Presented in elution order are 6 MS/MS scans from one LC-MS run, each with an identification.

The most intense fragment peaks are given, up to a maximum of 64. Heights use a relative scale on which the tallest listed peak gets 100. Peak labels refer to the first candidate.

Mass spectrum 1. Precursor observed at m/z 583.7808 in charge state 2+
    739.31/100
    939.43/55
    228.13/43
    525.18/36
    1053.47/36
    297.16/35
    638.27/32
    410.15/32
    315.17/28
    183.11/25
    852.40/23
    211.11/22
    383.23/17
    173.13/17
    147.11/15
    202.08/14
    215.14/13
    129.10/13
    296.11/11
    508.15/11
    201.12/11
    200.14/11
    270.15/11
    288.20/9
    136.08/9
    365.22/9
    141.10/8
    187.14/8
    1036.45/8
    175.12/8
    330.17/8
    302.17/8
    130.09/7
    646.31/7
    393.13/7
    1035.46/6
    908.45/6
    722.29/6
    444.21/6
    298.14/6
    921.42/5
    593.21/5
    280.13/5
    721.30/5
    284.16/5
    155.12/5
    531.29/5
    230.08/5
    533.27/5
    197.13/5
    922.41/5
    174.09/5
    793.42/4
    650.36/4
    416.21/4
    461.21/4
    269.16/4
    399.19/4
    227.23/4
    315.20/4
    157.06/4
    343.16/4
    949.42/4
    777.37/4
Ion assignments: y1+ +K at 147.11, y2+ +C[+45.9877] at 296.11, y3+ +N at 410.15, y4+ +D at 525.18, y5+ +L at 638.27, y6+ +T at 739.31, y7+ +I at 852.40, y8+ +S at 939.43, y9+ +N at 1053.47, b2+ +IN at 228.13, b3+ +S at 315.17, y1-H2O+ at 129.10, y1-NH3+ at 130.09, y3-NH3+ at 393.13, y4-NH3+ at 508.15, y6-H2O+ at 721.30, y6-NH3+ at 722.29, y8-H2O+ at 921.42, y8-NH3+ at 922.41, y8-H2O++ at 461.21, y9-H2O+ at 1035.46, y9-NH3+ at 1036.45, b2-NH3+ at 211.11, b3-H2O+ at 297.16, b3-NH3+ at 298.14, a2+ at 200.14, SI-CO internal at 173.13, NS-CO internal at 174.09, SI-H2O internal at 183.11, IT-CO internal at 187.14, IT-H2O internal at 197.13, SI internal at 201.12, NS internal at 202.08, IT internal at 215.14, DN internal at 230.08, SIT-H2O internal at 284.16, SIT internal at 302.17, TLD internal at 330.17, LDN internal at 343.16, NSIT internal at 416.21, TLDN internal at 444.21
Proposed peptide: INSITLDNC[+45.9877]K [0.90]
Protein match: Adenylyl cyclase-associated protein (cap1, Q6YBS2) | Taxon: Danio rerio | Observed mass: 1165.547 Da

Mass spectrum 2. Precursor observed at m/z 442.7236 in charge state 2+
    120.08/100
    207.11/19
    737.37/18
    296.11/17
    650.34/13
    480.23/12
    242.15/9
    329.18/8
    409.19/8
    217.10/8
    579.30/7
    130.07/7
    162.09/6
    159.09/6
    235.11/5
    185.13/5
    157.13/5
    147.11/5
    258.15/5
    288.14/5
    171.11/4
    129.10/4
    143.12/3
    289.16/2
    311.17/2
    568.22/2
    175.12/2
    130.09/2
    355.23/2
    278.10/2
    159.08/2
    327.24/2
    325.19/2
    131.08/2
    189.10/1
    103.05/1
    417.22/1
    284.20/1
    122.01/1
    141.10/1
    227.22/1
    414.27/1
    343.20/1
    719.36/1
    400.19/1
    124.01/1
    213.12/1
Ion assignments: y1+ +K at 147.11, y2+ +C[+45.9877] at 296.11, y3+ +L at 409.19, y4+ +A at 480.23, y5+ +V at 579.30, y6+ +A at 650.34, y7+ +S at 737.37, b2+ +FS at 235.11, y1-H2O+ at 129.10, y1-NH3+ at 130.09, y2-H2O+ at 278.10, y7-H2O+ at 719.36, b2-H2O+ at 217.10, b3-H2O+ at 288.14, a2+ at 207.11, SA-CO internal at 131.08, AV-CO internal at 143.12, AL-CO internal at 157.13, SA internal at 159.08, AV internal at 171.11, AL internal at 185.13, AVA internal at 242.15, SAV internal at 258.15, VAL internal at 284.20, SAVA internal at 329.18, AVAL internal at 355.23, imm(F) at 120.08
Proposed peptide: FSAVALC[+45.9877]K [0.90]
Protein match: Ubiquitin carboxyl-terminal hydrolase (uchl1, Q7ZTI4) | Taxon: Danio rerio | Observed mass: 883.433 Da

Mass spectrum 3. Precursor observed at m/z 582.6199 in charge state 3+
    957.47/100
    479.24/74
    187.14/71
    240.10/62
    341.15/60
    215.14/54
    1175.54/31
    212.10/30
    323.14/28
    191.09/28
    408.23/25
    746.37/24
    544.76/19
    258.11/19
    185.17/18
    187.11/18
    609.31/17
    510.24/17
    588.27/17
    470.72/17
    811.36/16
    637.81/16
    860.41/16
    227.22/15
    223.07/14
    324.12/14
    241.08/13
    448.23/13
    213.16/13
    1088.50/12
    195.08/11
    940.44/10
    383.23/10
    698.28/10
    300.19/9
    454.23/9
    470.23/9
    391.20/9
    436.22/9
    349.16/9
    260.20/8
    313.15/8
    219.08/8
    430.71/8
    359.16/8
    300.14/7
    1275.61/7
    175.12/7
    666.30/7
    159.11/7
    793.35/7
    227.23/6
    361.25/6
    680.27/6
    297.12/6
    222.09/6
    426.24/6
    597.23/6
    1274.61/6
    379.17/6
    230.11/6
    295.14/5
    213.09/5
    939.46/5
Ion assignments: y2+ +LK at 260.20, y3+ +T at 361.25, y4+ +C[+45.9877] at 510.24, y5+ +V at 609.31, y6+ +H at 746.37, y7+ +N at 860.41, y7++ at 430.71, y8+ +P at 957.47, y8++ at 479.24, y9+ +M at 1088.50, y9++ at 544.76, y10+ +S at 1175.54, y10++ at 588.27, y11+ +V at 1274.61, y11++ at 637.81, b2+ +EQ at 258.11, b3+ +T at 359.16, y8-H2O+ at 939.46, y8-NH3+ at 940.44, y8-H2O++ at 470.23, y8-NH3++ at 470.72, b2-H2O+ at 240.10, b2-NH3+ at 241.08, b3-H2O+ at 341.15, b4-H2O+ at 454.23, a2+ at 230.11, VS-CO internal at 159.11, LV-CO internal at 185.17, VS internal at 187.11, TL-CO internal at 187.14, SM-CO internal at 191.09, PN internal at 212.10, LV internal at 213.16, TL internal at 215.14, SM internal at 219.08, LVS internal at 300.19, PNH internal at 349.16, PNHV internal at 448.23, PNHVC[+45.9877] internal at 597.23, PNHVC[+45.9877]T internal at 698.28, y11+ iso1 at 1275.61
Proposed peptide: EQTLVSMPNHVC[+45.9877]TLK [0.90]
Protein match: Translocation protein SEC63 homolog (sec63, Q6DGY6) | Taxon: Danio rerio | Observed mass: 1744.838 Da

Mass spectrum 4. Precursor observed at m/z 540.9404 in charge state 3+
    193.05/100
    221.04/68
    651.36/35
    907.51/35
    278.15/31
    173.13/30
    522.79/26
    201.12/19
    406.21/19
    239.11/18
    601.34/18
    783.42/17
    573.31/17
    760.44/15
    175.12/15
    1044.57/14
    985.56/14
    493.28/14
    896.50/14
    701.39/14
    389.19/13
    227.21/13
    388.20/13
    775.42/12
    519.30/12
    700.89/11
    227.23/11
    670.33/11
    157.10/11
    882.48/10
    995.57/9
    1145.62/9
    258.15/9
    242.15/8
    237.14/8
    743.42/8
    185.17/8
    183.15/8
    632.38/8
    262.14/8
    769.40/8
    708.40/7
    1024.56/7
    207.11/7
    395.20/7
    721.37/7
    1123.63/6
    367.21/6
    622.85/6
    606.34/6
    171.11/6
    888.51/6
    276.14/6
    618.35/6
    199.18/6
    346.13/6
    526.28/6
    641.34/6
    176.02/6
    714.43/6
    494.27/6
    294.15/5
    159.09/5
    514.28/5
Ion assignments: y2+ +MK at 278.15, y3+ +Q at 406.21, y4+ +I at 519.30, y5+ +L at 632.38, y6+ +Q at 760.44, y7+ +F at 907.51, y8+ +H at 1044.57, y8++ at 522.79, y9+ +T at 1145.62, y9++ at 573.31, y10++ +V at 622.85, y11++ +G at 651.36, y12++ +V at 700.89, b2+ +C[+45.9877]A at 221.04, y3-H2O+ at 388.20, y3-NH3+ at 389.19, y6-NH3+ at 743.42, a2+ at 193.05, VG internal at 157.10, AV internal at 171.11, VT-CO internal at 173.13, VT internal at 201.12, TH internal at 239.11, QL internal at 242.15, GVT internal at 258.15, FQ internal at 276.14, GVTH internal at 395.20, HFQL internal at 526.28, y12++ iso1 at 701.39
Proposed peptide: C[+45.9877]AVGVTHFQLIQMK [0.90]
Protein match: Golgi apparatus protein 1 (glg1a, A0A8M1PU45) | Taxon: Danio rerio | Observed mass: 1619.799 Da

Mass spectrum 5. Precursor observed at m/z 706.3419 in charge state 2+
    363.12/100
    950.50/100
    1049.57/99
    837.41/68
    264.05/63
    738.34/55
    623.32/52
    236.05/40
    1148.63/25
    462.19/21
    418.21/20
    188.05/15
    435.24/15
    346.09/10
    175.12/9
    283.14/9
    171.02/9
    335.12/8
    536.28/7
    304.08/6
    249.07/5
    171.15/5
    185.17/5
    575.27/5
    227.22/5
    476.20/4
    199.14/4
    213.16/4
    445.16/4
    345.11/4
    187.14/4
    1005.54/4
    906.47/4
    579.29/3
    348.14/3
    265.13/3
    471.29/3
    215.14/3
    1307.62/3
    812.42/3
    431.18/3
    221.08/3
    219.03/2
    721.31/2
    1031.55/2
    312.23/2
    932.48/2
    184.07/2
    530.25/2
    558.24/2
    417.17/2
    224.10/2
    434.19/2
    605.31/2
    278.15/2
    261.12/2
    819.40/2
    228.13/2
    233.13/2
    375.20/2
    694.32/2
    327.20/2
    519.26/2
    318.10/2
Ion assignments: y1+ +R at 175.12, y3+ +PY at 435.24, y4+ +T at 536.28, y5+ +S at 623.32, y6+ +D at 738.34, y7+ +V at 837.41, y8+ +L at 950.50, y9+ +V at 1049.57, y10+ +V at 1148.63, b2+ +NC[+45.9877] at 264.05, b3+ +V at 363.12, b4+ +V at 462.19, b5+ +L at 575.27, y3-NH3+ at 418.21, y4-NH3+ at 519.26, y5-H2O+ at 605.31, y6-NH3+ at 721.31, y7-H2O+ at 819.40, y8-H2O+ at 932.48, y9-H2O+ at 1031.55, b3-H2O+ at 345.11, b3-NH3+ at 346.09, b4-NH3+ at 445.16, b5-NH3+ at 558.24, a2+ at 236.05, a3+ at 335.12, a4+ at 434.19, VV-CO internal at 171.15, VL-CO internal at 185.17, VV internal at 199.14, VL internal at 213.16, C[+45.9877]V-CO internal at 221.08, PY-CO internal at 233.13, C[+45.9877]V internal at 249.07, PY internal at 261.12, VVL internal at 312.23, C[+45.9877]VV internal at 348.14
Proposed peptide: NC[+45.9877]VVLVDSTPYR [0.90]
Protein match: Small ribosomal subunit protein eS8 (rps8, P62247) | Taxon: Danio rerio | Observed mass: 1410.669 Da

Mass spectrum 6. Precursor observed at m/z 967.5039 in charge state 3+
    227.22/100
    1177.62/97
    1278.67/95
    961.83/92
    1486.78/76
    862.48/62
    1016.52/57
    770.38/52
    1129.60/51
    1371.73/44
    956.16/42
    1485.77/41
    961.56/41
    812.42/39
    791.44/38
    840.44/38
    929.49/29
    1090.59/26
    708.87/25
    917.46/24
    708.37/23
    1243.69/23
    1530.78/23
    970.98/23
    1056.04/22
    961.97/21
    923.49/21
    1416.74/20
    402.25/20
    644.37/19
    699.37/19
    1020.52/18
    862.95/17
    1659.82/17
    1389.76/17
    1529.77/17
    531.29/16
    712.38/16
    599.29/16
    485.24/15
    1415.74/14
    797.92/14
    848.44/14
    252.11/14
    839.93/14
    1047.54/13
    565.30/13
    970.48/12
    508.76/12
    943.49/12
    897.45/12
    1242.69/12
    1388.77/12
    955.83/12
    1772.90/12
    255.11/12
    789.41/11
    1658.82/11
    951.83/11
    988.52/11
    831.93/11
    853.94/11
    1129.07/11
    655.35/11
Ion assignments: y3+ +NLR at 402.25, y4+ +E at 531.29, y5+ +I at 644.37, y6+ +F at 791.44, y7+ +A at 862.48, y9+ +EV at 1090.59, y10+ +S at 1177.62, y11+ +T at 1278.67, y12+ +H at 1415.74, y12++ at 708.37, y13+ +N at 1529.77, y14+ +E at 1658.82, b6+ at 655.35, b7+ +D at 770.38, b8+ +F at 917.46, b9+ +V at 1016.52, b9++ at 508.76, b10+ +L at 1129.60, b10++ at 565.30, b11+ +L at 1242.69, b12+ +E at 1371.73, b13+ +N at 1485.77, b17++ at 970.48, b20++ +VAF at 1129.07, y12-H2O++ at 699.37, b2-NH3+ at 255.11, b15-NH3++ at 853.94, b16-NH3++ at 897.45, b17-NH3++ at 961.97, a9+ at 988.52, precursor-NH3+++ at 961.83, NH internal at 252.11, y12++ iso1 at 708.87, b17++ iso1 at 970.98, y12+ iso1 at 1416.74, y13+ iso1 at 1530.78, y14+ iso1 at 1659.82
Proposed peptide: DRVGVQDFVLLENHTSEVAFIENLR [0.99]
Protein match: Unconventional myosin-Ic (myo1cb, A0A286Y9H2) | Taxon: Danio rerio | Observed mass: 2899.490 Da | Residues whose order the peaks leave open: D1-Q6, N23-R25

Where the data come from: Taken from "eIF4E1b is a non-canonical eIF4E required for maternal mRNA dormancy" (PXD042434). organism=Danio rerio. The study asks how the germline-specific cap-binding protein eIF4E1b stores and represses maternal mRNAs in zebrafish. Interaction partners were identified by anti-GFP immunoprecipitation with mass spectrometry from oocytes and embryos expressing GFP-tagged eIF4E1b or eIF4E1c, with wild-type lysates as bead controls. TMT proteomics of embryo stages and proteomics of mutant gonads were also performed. Proteins were proteolysed with trypsin. Fragmentation mode: HCD.